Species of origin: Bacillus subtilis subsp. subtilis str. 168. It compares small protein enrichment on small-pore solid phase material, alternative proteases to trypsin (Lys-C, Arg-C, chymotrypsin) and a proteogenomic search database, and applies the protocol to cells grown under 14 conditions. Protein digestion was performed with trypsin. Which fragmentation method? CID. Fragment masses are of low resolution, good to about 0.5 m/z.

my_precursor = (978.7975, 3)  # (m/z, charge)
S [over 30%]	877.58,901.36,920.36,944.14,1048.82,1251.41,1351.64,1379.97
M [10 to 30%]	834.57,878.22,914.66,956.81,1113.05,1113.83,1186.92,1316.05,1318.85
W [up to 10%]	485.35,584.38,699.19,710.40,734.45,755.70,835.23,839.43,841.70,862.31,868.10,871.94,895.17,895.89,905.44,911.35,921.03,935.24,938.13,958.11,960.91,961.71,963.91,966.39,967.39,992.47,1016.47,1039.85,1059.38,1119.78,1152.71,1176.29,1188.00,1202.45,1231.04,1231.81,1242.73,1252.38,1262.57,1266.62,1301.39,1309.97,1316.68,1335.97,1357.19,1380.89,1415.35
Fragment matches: y7+ 710.40 | y8+ 839.43 | y20++ 1119.78 | y21++ 1176.29 | y24++ 1318.85 | b4+ 485.35 | b5+ 584.38 | b14++ 841.70 | b16++ 956.81 | b17++ 992.47 | b18++ 1048.82 | b19++ 1113.05 | b20++ 1186.92 | b21++ 1251.41 | b21+++ 834.57 | b22++ 1316.05 | b22+++ 877.58 | b23+++ 901.36 | b24++ 1379.97 | b24+++ 920.36 | b25++ 1415.35 | b25+++ 944.14
Candidate peptides:
- [Carbamidomethyl]-IQDAVLNEYHRLGDTEALEFEEAGAS	55%
- IQD[Carbamidomethyl]AVLNEYHRLGDTEALEFEEAGAS	10%
Precursor neutral mass: 2933.371 Da